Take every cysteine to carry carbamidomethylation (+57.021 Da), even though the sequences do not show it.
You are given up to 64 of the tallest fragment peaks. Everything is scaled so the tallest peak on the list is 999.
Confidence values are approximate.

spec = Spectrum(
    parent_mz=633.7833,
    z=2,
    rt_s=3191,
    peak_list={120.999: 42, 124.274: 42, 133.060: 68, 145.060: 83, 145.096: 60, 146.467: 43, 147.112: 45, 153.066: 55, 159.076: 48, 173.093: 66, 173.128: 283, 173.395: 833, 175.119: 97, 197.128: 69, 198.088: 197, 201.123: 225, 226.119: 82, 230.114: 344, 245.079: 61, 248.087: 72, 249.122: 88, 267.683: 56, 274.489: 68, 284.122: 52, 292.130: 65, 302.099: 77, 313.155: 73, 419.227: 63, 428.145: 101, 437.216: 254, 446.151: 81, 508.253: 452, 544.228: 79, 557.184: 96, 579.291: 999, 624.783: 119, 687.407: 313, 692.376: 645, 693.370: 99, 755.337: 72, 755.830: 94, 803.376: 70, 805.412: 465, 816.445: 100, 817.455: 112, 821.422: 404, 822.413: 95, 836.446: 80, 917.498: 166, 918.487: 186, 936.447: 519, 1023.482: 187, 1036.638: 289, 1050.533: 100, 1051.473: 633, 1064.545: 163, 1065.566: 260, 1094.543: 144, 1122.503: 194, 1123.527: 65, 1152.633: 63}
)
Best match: GSADDELAAFDR (99%)
PTMs: none | Monoisotopic mass: 1265.5524 Da | Precursor mass error: -0.3 ppm | Intensity explained: 46% | Backbone bonds with an ion: 9 of 11 | Protein match: Ribosome hibernation promoting factor (hpf, A0A0D8FUW9) | Location: 70-81 | Neutral mass: 1265.552 Da | Order taken from the database: G1-S2, F10-D11
Peak annotations: 175.119 (y1), 437.216 (y3), 508.253 (y4), 579.291 (y5), 692.376 (y6), 821.422 (y7), 936.447 (y8), 1051.473 (y9), 1122.503 (y10), 145.060 (b2), 446.151 (b5), 198.088 (b3-H2O), 428.145 (b5-H2O), 557.184 (b6-H2O), 624.783 (prec-H2O++), 159.076 (int(SA)), 245.079 (int(DE)), 302.099 (int(ADD))

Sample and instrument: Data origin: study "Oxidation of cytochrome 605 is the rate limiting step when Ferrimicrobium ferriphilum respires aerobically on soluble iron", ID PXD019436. This sample is of Ferrimicrobium acidiphilum DSM 19497 origin. The sample: run type: fraction series; strain: DSM 19497; material: cells; fraction: basic reverse phase fraction 01. The protease here was trypsin. Data were collected with HCD fragmentation on Orbitrap Fusion.